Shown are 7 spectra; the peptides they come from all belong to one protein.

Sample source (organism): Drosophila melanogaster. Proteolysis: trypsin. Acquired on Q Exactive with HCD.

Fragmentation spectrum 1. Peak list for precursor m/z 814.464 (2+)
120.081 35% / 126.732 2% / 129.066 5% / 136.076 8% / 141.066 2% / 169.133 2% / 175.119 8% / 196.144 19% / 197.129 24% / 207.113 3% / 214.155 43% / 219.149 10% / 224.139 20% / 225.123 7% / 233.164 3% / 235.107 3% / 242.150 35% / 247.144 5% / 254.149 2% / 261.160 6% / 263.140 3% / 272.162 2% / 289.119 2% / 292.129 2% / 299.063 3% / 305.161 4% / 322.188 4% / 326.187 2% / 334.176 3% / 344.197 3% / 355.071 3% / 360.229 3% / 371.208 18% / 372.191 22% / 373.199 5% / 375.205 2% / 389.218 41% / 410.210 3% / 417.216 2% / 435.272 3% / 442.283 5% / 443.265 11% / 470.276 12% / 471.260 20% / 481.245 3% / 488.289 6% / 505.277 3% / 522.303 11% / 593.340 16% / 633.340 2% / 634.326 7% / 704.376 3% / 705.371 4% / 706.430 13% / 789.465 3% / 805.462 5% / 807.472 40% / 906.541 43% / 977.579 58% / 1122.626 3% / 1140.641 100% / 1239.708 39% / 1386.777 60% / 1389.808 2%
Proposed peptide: QLFVYAVTIASLFR
Conf.: very high
Peak assignments: 1140.64 is y10; 1386.78 is y12; 977.58 is y9; 214.16 is a2; 906.54 is y8; 389.22 is b3; 807.47 is y7; 1239.71 is y11; 242.15 is b2; 120.08 is F immonium; 372.19 is b3-NH3; 224.14 is b2-H2O; 471.26 is b4-NH3; 371.21 is b3-H2O; 593.34 is y5; 706.43 is y6; 470.28 is b4-H2O; 522.30 is y4; 219.15 is int(FV-CO); 175.12 is y1; 136.08 is Y immonium; 634.33 is b5-NH3; 225.12 is b2-NH3; 488.29 is b4; 261.16 is int(LF); 805.46 is precursor-H2O²⁺; 247.14 is int(FV); 305.16 is y2-NH3; 322.19 is y2; 1122.63 is y10-H2O; 481.25 is int(FVYA); 235.11 is int(YA); 704.38 is b6-H2O; 233.16 is int(LF-CO); 505.28 is y4-NH3; 263.14 is int(VY); 360.23 is int(LFV); 207.11 is int(YA-CO); 435.27 is y3; 334.18 is int(VYA); 410.21 is int(FVY); 789.47 is y7-H2O; 633.34 is b5-H2O; 272.16 is int(AVT); 254.15 is int(AVT-H2O)

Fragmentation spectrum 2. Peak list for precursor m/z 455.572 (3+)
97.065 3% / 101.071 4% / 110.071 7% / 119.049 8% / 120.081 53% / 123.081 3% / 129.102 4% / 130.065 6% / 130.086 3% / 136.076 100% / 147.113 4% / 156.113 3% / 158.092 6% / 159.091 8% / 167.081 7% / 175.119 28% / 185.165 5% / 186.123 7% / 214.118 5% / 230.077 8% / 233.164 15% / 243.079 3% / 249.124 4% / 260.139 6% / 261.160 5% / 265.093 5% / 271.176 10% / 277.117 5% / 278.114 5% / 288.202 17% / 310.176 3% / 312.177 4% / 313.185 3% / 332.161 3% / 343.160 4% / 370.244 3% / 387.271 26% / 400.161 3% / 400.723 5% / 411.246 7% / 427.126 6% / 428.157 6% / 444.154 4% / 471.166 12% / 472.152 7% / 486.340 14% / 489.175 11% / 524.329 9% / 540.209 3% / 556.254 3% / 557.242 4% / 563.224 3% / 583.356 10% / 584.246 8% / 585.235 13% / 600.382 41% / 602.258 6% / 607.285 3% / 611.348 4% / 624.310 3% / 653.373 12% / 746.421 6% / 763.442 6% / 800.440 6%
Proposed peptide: QMDNIYNVVIR
Conf.: very high
Peak assignments: 136.08 is Y immonium; 600.38 is y5; 175.12 is y1; 387.27 is y3; 288.20 is y2; 486.34 is y4; 585.24 is b5-NH3; 471.17 is b4-H2O; 489.18 is b4; 583.36 is y5-NH3; 271.18 is y2-NH3; 230.08 is int(DN); 584.25 is b5-H2O; 186.12 is int(NV-CO); 472.15 is b4-NH3; 763.44 is y6; 602.26 is b5; 746.42 is y6-NH3; 158.09 is y1-NH3; 214.12 is int(NV); 278.11 is int(YN); 343.16 is int(DNI); 101.07 is a1; 313.19 is int(NVV); 370.24 is y3-NH3; 243.08 is b2-NH3

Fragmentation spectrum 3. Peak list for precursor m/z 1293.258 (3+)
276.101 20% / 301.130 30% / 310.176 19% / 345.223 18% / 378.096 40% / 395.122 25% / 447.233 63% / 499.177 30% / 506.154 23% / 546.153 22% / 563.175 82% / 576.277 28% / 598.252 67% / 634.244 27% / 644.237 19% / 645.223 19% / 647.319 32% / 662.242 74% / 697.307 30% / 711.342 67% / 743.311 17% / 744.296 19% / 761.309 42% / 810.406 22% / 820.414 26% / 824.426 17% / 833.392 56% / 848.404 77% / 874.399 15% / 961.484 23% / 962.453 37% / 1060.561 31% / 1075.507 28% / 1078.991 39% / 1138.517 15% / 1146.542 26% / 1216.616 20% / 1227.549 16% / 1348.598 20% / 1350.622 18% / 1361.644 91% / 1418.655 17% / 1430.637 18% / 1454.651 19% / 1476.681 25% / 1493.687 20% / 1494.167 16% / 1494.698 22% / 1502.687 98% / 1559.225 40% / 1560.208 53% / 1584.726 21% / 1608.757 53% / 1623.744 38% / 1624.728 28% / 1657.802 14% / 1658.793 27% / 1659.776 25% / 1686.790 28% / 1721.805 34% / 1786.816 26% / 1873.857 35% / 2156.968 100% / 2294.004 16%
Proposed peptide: DDM[+15.9949]QGVVLPAHYEIHPWSYFDSQALEWAEHYK
Conf.: very high
Peak assignments: 2156.97 is y17; 1502.69 is y24²⁺; 1361.64 is y11; 563.18 is b5; 662.24 is b6; 711.34 is int(PAHYEI); 447.23 is y3; 833.39 is y6; 1608.76 is y26²⁺; 761.31 is b7; 378.10 is b3; 1559.23 is y25²⁺; 1078.99 is y17²⁺; 1623.74 is y13; 962.45 is y7; 1873.86 is y15; 1721.81 is b15; 647.32 is y5; 301.13 is int(HY); 499.18 is b5-CH4SO; 576.28 is y4; 1686.79 is y28²⁺; 1075.51 is y8; 1658.79 is b15-CH4SO 13C; 634.24 is a6; 1786.82 is y14; 1146.54 is y9; 1476.68 is y12; 506.15 is b4; 546.15 is b5-NH3; 1584.73 is b14; 1493.69 is y24-H2O²⁺; 276.10 is int(M[+15.9949]Q); 744.30 is b7-NH3; 310.18 is y2; 1454.65 is b13-NH3; 645.22 is b6-NH3; 644.24 is b6-H2O; 1418.66 is y22²⁺; 743.31 is b7-H2O; 1494.17 is y24-NH3²⁺; 2294.00 is y18; 1138.52 is y18-H2O²⁺; 874.40 is b8; 1657.80 is b15-CH4SO

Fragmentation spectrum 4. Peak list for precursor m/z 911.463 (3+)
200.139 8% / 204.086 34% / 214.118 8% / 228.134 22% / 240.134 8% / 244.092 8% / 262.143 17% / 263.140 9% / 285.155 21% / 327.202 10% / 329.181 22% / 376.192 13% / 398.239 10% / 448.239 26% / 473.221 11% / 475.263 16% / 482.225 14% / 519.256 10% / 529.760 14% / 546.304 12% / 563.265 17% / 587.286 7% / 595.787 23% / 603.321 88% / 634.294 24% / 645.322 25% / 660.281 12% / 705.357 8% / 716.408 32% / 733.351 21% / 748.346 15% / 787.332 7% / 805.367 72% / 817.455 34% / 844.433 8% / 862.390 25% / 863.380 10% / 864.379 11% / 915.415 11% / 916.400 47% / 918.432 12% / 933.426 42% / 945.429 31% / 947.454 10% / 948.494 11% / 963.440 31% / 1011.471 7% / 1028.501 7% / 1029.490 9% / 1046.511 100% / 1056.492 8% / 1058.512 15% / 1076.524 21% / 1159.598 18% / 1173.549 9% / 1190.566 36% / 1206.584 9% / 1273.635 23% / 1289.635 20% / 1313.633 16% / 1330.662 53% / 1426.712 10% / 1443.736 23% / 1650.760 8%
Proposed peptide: NEKFDVETINVLGNIIQGNADSVDK
Conf.: very high
Peak assignments: 1046.51 is y10; 805.37 is y8; 1330.66 is y13; 916.40 is y9-NH3; 933.43 is y9; 1190.57 is b10; 963.44 is b8; 945.43 is b8-H2O; 448.24 is y4; 862.39 is b7; 645.32 is b11²⁺; 1273.64 is y12; 595.79 is b10²⁺; 1443.74 is y14; 228.13 is int(IN); 329.18 is int(TIN); 733.35 is b6; 285.16 is int(LGN); 1076.52 is b9; 1289.64 is b11; 1159.60 is y11; 563.27 is y5; 1313.63 is y13-NH3; 748.35 is y7; 1058.51 is b9-H2O; 482.23 is b8²⁺; 529.76 is b9-H2O²⁺; 473.22 is b8-H2O²⁺; 915.42 is y9-H2O; 327.20 is int(INV); 1426.71 is y14-NH3; 398.24 is int(LGNI); 519.26 is b4; 1029.49 is y10-NH3; 1173.55 is b10-NH3; 200.14 is int(IN-CO); 244.09 is b2; 214.12 is int(NV); 705.36 is a6; 1028.50 is y10-H2O

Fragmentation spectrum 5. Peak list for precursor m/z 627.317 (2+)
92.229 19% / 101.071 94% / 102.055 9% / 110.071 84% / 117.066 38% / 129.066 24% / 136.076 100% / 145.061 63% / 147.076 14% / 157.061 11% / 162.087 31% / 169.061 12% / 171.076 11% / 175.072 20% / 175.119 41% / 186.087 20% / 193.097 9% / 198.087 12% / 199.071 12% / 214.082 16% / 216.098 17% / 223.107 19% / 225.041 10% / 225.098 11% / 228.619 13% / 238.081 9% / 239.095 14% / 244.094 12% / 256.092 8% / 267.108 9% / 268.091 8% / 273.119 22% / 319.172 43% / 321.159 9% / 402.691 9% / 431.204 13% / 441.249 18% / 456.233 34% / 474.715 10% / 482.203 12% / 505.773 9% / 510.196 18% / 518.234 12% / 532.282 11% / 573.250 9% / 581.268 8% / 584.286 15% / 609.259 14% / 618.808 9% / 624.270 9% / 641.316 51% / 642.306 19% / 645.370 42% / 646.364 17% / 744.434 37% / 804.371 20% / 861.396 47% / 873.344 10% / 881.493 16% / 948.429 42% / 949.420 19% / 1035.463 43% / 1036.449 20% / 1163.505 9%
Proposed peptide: GGEEHVLNKDR
Conf.: very high
Peak assignments: 110.07 is H immonium; 645.37 is y5; 175.12 is y1; 744.43 is y6; 273.12 is y2-NH3; 441.25 is y7²⁺; 510.20 is b5; 216.10 is a3; 881.49 is y7; 609.26 is b6; 244.09 is b3; 482.20 is a5; 532.28 is y4; 618.81 is precursor-NH3²⁺; 102.06 is E immonium; 505.77 is y8²⁺; 581.27 is a6

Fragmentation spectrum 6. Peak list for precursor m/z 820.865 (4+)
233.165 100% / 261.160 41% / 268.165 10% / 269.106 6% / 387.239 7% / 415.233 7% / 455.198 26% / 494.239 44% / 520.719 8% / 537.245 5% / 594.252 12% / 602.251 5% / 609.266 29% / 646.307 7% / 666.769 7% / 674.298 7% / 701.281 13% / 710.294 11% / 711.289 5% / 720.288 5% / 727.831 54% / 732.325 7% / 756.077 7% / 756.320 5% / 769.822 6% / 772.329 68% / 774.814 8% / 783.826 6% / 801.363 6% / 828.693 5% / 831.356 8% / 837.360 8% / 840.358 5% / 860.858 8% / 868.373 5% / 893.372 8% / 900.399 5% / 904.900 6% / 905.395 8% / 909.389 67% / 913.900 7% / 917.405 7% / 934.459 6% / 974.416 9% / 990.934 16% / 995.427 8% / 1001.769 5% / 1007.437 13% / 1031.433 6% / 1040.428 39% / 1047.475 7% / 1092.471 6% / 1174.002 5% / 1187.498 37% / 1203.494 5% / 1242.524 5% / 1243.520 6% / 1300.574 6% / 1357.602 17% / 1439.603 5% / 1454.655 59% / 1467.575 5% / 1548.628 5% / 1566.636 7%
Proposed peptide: FIVNEGHHYGHGDESFPGLFMHYDTSMR
Conf.: very high
Peak assignments: 233.17 is a2; 772.33 is y6; 909.39 is y7; 1454.66 is y12; 727.83 is y12²⁺; 494.24 is y4; 261.16 is b2; 1040.43 is y8; 1187.50 is y9; 609.27 is y5; 455.20 is y7²⁺; 1357.60 is y11; 990.93 is b18²⁺; 1007.44 is y26³⁺; 594.25 is y9²⁺; 268.17 is int(PGL); 974.42 is y25³⁺; 893.37 is y23³⁺; 831.36 is b15-H2O²⁺; 995.43 is y17²⁺; 520.72 is y8²⁺; 905.40 is b16-H2O²⁺ 13C; 913.90 is b16²⁺; 415.23 is int(FPGL); 1047.48 is b19²⁺; 646.31 is b11²⁺; 732.33 is b13²⁺; 934.46 is b8; 1300.57 is y10; 1092.47 is y19²⁺; 904.90 is b16-H2O²⁺; 801.36 is y13²⁺; 269.11 is int(MH); 1242.52 is y21²⁺; 1174.00 is y20²⁺; 828.69 is y21³⁺; 900.40 is y15-H2O²⁺; 840.36 is b15²⁺

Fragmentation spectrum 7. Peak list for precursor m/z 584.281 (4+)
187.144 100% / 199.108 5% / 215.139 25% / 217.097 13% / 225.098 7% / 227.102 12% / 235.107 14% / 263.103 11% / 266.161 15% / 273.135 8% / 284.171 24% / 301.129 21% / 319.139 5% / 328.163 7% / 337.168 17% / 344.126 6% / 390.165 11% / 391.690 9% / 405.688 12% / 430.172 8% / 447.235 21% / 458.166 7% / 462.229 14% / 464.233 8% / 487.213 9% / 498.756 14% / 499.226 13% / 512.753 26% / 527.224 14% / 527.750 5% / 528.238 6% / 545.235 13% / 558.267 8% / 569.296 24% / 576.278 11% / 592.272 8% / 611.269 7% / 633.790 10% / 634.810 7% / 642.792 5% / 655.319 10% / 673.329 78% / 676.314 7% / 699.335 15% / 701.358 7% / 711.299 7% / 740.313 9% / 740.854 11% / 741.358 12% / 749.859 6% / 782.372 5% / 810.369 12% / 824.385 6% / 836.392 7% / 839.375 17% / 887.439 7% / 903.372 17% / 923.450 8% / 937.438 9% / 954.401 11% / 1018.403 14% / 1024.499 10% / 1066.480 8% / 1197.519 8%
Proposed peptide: TIVSHYWHLMETYPEYHK
Conf.: very high
Peak assignments: 187.14 is a2; 673.33 is y5; 512.75 is b8²⁺; 215.14 is b2; 284.17 is y2; 569.30 is b9²⁺; 447.24 is y3; 301.13 is int(HY); 337.17 is y5²⁺; 266.16 is y2-H2O; 699.34 is b11²⁺; 527.22 is int(PEYH); 741.36 is b12-H2O²⁺ 13C; 227.10 is int(PE); 576.28 is y4; 390.17 is int(YPE); 740.85 is b12-H2O²⁺; 1024.50 is b8; 655.32 is y5-H2O; 937.44 is y7; 273.14 is int(HY-CO); 430.17 is int(EYH); 1066.48 is y8; 558.27 is y4-H2O; 1197.52 is y9; 836.39 is y6; 701.36 is b6; 634.81 is b10²⁺; 225.10 is int(SH); 887.44 is b7; 328.16 is y5-H2O²⁺; 749.86 is b12²⁺; 199.11 is int(PE-CO)
Probably mixed in: FDYEM[+15.9949]WMK [z=2] - 263.10 is b2; 464.23 is y3; 611.27 is y4; 740.31 is y5; 903.37 is y6; 1018.40 is y7

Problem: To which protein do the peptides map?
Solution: Larval serum protein 2 (Lsp2, Q24388).

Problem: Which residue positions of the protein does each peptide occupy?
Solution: QLFVYAVTIASLFR (138-151), DDMQGVVLPAHYEIHPWSYFDSQALEWAEHYK (152-183), QMDNIYNVVIR (192-202), GGEEHVLNKDR (244-254), NEKFDVETINVLGNIIQGNADSVDK (342-366), FIVNEGHHYGHGDESFPGLFMHYDTSMR (378-405), TIVSHYWHLMETYPEYHK (415-432).

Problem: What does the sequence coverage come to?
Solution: 139/701 residues (20%).